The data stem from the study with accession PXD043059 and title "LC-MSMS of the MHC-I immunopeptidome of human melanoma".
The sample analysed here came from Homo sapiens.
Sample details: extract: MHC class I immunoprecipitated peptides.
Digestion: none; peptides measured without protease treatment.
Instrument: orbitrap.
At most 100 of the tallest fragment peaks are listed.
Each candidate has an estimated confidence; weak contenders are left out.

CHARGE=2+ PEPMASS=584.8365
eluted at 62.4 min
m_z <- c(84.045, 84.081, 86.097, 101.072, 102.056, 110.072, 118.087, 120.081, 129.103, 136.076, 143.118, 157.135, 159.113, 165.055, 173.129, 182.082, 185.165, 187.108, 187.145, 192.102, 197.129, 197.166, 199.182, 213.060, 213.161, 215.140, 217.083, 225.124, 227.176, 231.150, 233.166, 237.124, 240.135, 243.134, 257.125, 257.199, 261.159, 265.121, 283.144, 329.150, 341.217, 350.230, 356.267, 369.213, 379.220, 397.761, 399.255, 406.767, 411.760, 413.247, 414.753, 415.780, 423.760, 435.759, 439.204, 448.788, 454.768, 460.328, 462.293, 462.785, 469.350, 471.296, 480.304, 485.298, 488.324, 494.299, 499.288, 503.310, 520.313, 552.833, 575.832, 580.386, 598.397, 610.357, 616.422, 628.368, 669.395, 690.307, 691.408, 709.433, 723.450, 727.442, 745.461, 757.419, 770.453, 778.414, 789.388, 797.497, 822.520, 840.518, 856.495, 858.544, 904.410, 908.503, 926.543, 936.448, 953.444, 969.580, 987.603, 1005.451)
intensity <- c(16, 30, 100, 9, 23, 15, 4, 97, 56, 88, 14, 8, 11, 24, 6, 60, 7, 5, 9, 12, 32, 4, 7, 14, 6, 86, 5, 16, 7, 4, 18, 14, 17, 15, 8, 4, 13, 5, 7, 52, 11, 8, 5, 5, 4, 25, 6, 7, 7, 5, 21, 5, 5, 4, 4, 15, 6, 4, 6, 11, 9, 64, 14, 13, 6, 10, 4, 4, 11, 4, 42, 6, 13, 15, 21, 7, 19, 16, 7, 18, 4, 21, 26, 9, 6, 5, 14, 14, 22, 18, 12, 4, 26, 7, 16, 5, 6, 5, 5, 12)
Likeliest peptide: ELEKKVLFY
Probability: 99%
Modified residues: none
Monoisotopic mass: 1167.6540 Da
Precursor error: +3.8 ppm
Share of listed intensity explained: 56%
Cleavages seen: 8 of 8
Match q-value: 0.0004
Organism: Homo sapiens
Marked peaks:
imm. L/I 86.097
imm. F 120.081
imm. Y 136.076
a2 215.140
y1 182.082
y2 329.150
parent-18^2+ 575.832
imm. K-17 84.081
a1 102.056
b7-18 822.520
b6 727.442
y5 669.395
int. LF-28 233.166
b7 840.518
b6-18 709.433
b2-18 225.124
y7 926.543
imm. E-18 84.045
b2 243.134
b5-18 610.357
y6 797.497
b8-18^2+ 485.298
int. LF 261.159
y8^2+ 520.313
b8^2+ 494.299
int. KKVL 469.350
int. VL-28 185.165
b5 628.368
b7-18^2+ 411.760
y7-18^2+ 454.768
int. VL 213.161
int. KVLF 488.324
y6^2+ 399.255
b8-18 969.580
b8 987.603
int. KKV 356.267
int. KK 257.199